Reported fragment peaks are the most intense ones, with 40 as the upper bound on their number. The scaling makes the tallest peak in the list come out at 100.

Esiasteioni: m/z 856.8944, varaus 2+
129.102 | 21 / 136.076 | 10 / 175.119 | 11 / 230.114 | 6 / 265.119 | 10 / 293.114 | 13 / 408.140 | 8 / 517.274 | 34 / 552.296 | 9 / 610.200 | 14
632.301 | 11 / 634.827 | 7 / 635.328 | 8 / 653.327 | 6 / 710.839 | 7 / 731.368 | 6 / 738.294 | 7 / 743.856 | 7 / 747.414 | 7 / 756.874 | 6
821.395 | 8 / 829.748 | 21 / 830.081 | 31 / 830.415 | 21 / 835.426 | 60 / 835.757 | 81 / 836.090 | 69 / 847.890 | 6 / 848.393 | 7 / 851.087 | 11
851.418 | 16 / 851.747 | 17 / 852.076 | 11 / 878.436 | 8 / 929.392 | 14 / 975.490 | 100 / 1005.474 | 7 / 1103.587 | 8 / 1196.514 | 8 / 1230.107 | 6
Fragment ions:
175.119: y1
517.274: y5
632.301: y6
731.368: y7
878.436: y8
975.490: y9
1103.587: y10
552.296: y10^2+
653.327: y12^2+
710.839: y13^2+
293.114: b2
408.140: b3
610.200: b5
738.294: b6
1196.514: b10
265.119: a2
847.890: parent-18^2+
136.076: Imm-Y
848.393: parent-18^2+ iso1
Ranked matches: {"YEDSDKPFVDSPASR": "99%"}
Modifications: none
Molecular formula: C74H109N19O28
Monoisotopic mass: 1711.7689 Da
Matched intensity: 39%
Bonds covered: 9 of 14
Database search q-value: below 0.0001
Neutral mass: 1711.774 Da
Order not shown by the fragments: Y1-E2, S4-D5, S11-S14

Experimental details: The sample originates from Homo sapiens. The sample was digested using trypsin. The mass spectrometer used was Q Exactive HF, with HCD as the fragmentation method.